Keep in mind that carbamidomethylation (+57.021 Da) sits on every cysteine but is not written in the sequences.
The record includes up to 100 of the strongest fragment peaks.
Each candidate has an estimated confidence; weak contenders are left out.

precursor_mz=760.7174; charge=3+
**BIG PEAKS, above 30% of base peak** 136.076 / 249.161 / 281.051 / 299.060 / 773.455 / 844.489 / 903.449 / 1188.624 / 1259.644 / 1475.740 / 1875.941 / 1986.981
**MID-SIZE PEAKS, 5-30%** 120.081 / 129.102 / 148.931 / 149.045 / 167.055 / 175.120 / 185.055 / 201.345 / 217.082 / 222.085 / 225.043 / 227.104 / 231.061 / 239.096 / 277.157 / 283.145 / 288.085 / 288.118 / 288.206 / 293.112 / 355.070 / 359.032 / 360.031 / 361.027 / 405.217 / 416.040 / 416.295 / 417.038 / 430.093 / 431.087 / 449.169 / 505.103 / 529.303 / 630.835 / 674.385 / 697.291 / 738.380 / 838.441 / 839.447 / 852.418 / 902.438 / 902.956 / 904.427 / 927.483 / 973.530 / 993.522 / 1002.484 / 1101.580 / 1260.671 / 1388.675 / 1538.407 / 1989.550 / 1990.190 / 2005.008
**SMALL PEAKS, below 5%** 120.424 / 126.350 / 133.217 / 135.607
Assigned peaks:
Y immonium: 136.08
y1: 175.12
TD internal: 217.08
a2: 249.16
b2: 277.16
ATD internal: 288.12
y2: 288.21
b3: 405.22
y3: 416.30
y5: 674.39
y13^2: 738.38
y6: 773.46
y7: 844.49
y15^2: 852.42
y16^2: 902.96
y8: 973.53
y18^2: 1002.48
y9: 1101.58
y10: 1188.62
y11: 1259.64
y12: 1388.68
y13: 1475.74
y17: 1875.94
y18-NH3: 1986.98
Hits:
1. YIQATDLSEASQEAVEEKLR [near certain, 99%]
Modifications: none; Calculated mass: 2279.1281 Da; Precursor mass error: +1.0 ppm; Bond coverage: 16 of 19; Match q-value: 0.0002; Observed mass: 2279.130 Da

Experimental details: Species in the dataset: Spodoptera frugiperda and Trichoplusia ni. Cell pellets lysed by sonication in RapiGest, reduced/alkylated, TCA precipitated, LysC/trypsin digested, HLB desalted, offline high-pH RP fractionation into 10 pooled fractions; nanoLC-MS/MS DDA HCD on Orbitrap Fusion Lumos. Conditions of this sample: strain: High Five; material: cells; extract: tryptic peptides, high pH reversed-phase prefractionated; method: MaxQuant Andromeda peak list, HCD FTMS. The sample was digested using trypsin. Peaks come from MaxQuant's processed lists, in which most multiply charged fragments are given as 1+.